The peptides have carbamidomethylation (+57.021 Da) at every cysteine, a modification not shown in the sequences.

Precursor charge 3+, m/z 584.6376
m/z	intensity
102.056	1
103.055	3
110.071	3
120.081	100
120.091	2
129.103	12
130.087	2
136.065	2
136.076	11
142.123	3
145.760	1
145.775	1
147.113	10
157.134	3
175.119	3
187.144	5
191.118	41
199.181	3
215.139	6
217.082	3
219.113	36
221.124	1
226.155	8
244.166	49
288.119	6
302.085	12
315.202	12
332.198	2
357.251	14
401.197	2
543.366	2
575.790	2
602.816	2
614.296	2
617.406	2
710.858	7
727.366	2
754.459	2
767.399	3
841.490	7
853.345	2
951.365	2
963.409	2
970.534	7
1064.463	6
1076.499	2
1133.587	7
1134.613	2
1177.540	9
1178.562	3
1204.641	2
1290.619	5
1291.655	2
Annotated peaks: 147.11 y1 +K | 244.17 y2 +P | 357.25 y3 +L | 617.41 y5 +FI | 754.46 y6 +H | 841.49 y7 +S | 970.53 y8 +E | 1133.59 y9 +Y | 1204.64 y10 +A | 602.82 y10²⁺ | 710.86 y12²⁺ +TD | 767.40 y13²⁺ +L | 219.11 b2 +FA | 332.20 b3 +L | 129.10 y1-H2O | 130.09 y1-NH3 | 226.16 y2-H2O | 191.12 a2 | 187.14 internal-LT-CO | 215.14 internal-LT | 217.08 internal-TD | 288.12 internal-TDA | 102.06 E immonium | 110.07 H immonium | 120.08 F immonium | 136.08 Y immonium
Interpretation: FALTDAYESHFILPK
Confidence: 99%
Formula: C84H122N18O23
Monoisotopic mass: 1750.8930 Da
Precursor mass error: -1.2 ppm
Explained intensity: 79%
Cleavages seen: 11 of 14
Order not shown by the fragments: F1-A2, T4-D5, F11-I12

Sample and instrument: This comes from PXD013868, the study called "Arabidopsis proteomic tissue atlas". The sample analysed here came from Arabidopsis thaliana. The sample: strain: Columbia-0; genotype: wild type. Proteins were cut into peptides with trypsin. The instrument in this experiment was Q Exactive HF; ions were fragmented by HCD.